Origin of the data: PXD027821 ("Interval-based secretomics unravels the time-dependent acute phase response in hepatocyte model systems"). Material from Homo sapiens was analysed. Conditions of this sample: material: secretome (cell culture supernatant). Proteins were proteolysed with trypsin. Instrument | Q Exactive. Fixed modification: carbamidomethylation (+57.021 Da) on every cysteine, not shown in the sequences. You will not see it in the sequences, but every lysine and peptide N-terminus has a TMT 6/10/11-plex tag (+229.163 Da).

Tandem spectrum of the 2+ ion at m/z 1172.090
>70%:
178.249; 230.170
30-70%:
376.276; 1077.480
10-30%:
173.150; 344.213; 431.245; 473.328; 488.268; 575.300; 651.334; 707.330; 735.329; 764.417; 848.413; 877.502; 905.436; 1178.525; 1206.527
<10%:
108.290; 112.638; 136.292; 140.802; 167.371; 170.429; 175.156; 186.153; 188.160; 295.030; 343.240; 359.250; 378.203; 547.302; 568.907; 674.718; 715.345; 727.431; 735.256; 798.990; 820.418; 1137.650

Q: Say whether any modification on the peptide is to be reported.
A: No.

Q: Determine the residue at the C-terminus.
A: It is lysine (K).

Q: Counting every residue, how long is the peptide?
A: The peptide is 17 residues long.

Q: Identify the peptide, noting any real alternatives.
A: NSGSCLGGDEIFLLCDK (confident)

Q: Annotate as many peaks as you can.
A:
230.170	cleaved tag
344.213	b1
359.250	y1-NH3
376.276	y1
431.245	b2
488.268	b3
547.302	a4
575.300	b4
651.334	y3
707.330	a5
735.329	b5
764.417	y4
820.418	a6
848.413	b6
877.502	y5
905.436	b7
1077.480	b9
1137.650	y7
1178.525	a10
1206.527	b10

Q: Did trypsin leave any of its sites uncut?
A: Count: 0.